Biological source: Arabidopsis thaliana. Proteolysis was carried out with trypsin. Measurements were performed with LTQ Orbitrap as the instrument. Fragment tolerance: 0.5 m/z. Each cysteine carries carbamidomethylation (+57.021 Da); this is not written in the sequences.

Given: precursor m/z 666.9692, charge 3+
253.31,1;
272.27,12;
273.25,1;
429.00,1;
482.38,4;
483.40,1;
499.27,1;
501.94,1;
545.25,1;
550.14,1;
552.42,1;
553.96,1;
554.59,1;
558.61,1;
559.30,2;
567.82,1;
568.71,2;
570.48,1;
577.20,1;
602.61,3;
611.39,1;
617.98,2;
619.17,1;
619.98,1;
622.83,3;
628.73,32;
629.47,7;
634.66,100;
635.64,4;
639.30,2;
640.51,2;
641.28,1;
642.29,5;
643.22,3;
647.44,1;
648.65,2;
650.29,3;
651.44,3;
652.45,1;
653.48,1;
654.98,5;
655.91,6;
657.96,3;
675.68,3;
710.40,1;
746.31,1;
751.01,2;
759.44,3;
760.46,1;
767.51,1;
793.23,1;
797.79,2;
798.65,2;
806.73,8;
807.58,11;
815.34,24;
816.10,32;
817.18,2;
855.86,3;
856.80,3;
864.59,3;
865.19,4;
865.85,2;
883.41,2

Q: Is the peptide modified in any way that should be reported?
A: Yes, it carries phosphorylation on S14.

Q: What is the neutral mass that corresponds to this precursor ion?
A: The expression (m/z − 1.00728) × 3 evaluates to 1997.886 Da.

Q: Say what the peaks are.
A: 272.27 -> y2, 482.38 -> b4, 483.40 -> b4 isotope, 634.66 -> prec-H3PO4+++, 650.29 -> y5, 675.68 -> b11++, 759.44 -> y12++, 815.34 -> b14-H3PO4++

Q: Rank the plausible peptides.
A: IRPDTYHNHSQPNS(ph)PR
Assignment confidence: near certain

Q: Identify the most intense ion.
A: Ion prec-H3PO4+++ is the peak at m/z 634.66: the whole peptide after loss of phosphoric acid.